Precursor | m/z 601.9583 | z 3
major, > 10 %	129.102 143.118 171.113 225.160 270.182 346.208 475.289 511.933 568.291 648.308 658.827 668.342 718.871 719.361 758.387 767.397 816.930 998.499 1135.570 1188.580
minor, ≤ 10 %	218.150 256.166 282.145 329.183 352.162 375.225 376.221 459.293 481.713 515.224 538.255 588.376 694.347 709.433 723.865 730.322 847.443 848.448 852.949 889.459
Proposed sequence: DHVYSQANDDAIVSAAK
Estimated confidence: 0.90
Organism: Cellulophaga lytica | Measured neutral mass: 1802.853 Da | Order not fixed by the main ion series: D1-V3, S5-Q6, A7-N8, D9-A11, S14-A15, A16-K17
Identified fragments:
y2+	218.150
y4+	376.221
y5+	475.289
y6+	588.376
y9+	889.459
b3+	352.162
b4+	515.224
b6+	730.322
y1-H2O+	129.102

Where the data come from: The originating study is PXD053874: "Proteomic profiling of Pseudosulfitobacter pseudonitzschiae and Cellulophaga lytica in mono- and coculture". Species in the dataset: Cellulophaga lytica and Pseudosulfitobacter pseudonitzschiae. Protein digestion was performed with trypsin. These are HCD spectra acquired on Orbitrap Exploris 480.